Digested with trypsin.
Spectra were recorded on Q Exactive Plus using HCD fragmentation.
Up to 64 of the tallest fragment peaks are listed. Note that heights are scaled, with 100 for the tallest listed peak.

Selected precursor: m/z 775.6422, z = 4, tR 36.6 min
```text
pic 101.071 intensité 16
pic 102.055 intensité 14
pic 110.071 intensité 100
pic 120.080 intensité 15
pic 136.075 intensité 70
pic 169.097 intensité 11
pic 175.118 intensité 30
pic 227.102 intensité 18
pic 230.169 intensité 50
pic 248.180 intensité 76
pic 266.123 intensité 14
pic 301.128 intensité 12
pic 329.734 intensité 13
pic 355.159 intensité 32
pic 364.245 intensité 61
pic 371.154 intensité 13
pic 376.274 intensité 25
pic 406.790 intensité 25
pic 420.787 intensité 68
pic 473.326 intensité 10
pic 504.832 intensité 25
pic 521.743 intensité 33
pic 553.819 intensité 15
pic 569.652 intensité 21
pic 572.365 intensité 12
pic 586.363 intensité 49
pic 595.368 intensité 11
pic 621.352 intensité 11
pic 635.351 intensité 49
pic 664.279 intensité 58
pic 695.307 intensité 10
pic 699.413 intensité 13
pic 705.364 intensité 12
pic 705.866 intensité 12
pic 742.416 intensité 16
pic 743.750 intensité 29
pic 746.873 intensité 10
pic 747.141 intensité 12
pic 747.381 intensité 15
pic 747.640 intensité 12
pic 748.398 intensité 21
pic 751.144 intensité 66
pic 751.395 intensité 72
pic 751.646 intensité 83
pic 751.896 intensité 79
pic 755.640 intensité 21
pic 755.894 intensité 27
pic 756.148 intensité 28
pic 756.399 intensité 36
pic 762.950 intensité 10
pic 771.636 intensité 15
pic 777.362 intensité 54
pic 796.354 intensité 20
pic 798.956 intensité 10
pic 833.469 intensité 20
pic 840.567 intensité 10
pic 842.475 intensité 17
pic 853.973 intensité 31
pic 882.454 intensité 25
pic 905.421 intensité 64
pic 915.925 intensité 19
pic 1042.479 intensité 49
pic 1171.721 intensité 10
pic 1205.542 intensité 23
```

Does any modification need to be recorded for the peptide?
Yes, namely a TMT 6/10/11-plex tag on the N-terminus, a TMT 6/10/11-plex tag on K2, phosphorylation on S3 and carbamidomethylation on C21.

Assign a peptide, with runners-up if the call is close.
(tmt)-AK(tmt)S(ph)LPAYPEQASLYHQISQNC(cam)R (prob. 99%)

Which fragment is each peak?
101.071 [imm(Q)], 102.055 [imm(E)], 110.071 [imm(H)], 136.075 [imm(Y)], 169.097 [int PA], 175.118 [y1+], 227.102 [int PE], 230.169 [cleaved tag], 266.123 [int HQ], 301.128 [int YH], 329.734 [b2++], 355.159 [int PEQ], 364.245 [b3-H3PO4++], 420.787 [b4-H3PO4++], 504.832 [b6-H3PO4++], 521.743 [y8++], 553.819 [b6++], 586.363 [b7-H3PO4++], 635.351 [b7++], 664.279 [y5+], 699.413 [b9-H3PO4++], 748.398 [b9++], 751.144 [parent-H3PO4++++], 751.395 [parent-H3PO4++++ M+1], 751.646 [parent-H3PO4++++ M+2], 751.896 [parent-H3PO4++++ M+3], 777.362 [y6+], 798.956 [b11-H3PO4++], 840.567 [b4-H3PO4+], 842.475 [b12-H3PO4++], 882.454 [b12-H2O++], 905.421 [y7+], 915.925 [y15++], 1042.479 [y8+], 1171.721 [b7-H3PO4+], 1205.542 [y9+]

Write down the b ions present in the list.
b2, b6, b7 and b9.